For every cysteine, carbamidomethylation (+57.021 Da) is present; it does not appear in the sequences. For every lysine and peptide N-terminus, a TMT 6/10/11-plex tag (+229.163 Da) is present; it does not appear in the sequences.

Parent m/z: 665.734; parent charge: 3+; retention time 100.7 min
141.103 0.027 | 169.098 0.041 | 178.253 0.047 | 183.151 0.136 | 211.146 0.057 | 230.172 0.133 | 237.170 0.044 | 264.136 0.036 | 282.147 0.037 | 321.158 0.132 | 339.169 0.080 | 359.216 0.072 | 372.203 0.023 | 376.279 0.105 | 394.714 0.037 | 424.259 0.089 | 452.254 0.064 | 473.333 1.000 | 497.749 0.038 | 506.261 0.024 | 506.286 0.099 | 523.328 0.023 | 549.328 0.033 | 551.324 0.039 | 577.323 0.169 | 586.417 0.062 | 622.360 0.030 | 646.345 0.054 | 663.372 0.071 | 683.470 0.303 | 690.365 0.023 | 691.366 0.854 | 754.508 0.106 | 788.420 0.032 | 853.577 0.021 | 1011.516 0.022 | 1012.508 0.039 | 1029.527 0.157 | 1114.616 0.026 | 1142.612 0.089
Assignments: y1 +K at 376.279, y2 +P at 473.333, y2++ at 237.170, y3 +L at 586.417, y4 +P at 683.470, y5 +A at 754.508, y6 +V at 853.577, b1 +E at 359.216, b2 +F at 506.286, b3 +A at 577.323, b4 +N at 691.366, b5 +P at 788.420, b8 +PSG at 1029.527, b9 +L at 1142.612, b8-H2O at 1011.516, b8-NH3 at 1012.508, a3 at 549.328, a4 at 663.372, a9 at 1114.616, internal AP-CO at 141.103, internal AP at 169.098, internal PL-CO at 183.151, internal PL at 211.146, internal PPS-H2O at 264.136, internal PPS at 282.147, internal PPSG at 339.169, internal PPSGL at 452.254, internal PPSGLV at 551.324, tag ion at 230.172
First choice: EFANPPSGLVAPLPK [0.99]
Modifications: only the fixed ones
Intensity explained: 88%
Organism: Desulfitobacterium hafniense
Residues the ladder does not order: P6-G8

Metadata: The sample was taken from Desulfitobacterium hafniense DCB-2. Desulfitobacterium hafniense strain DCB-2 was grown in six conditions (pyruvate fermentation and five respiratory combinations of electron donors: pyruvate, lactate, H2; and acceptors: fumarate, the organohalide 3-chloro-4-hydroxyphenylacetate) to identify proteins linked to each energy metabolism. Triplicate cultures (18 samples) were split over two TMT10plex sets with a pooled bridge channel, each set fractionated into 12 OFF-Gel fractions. The peptides come from proteins digested with trypsin. Measured on Orbitrap Fusion Lumos (HCD).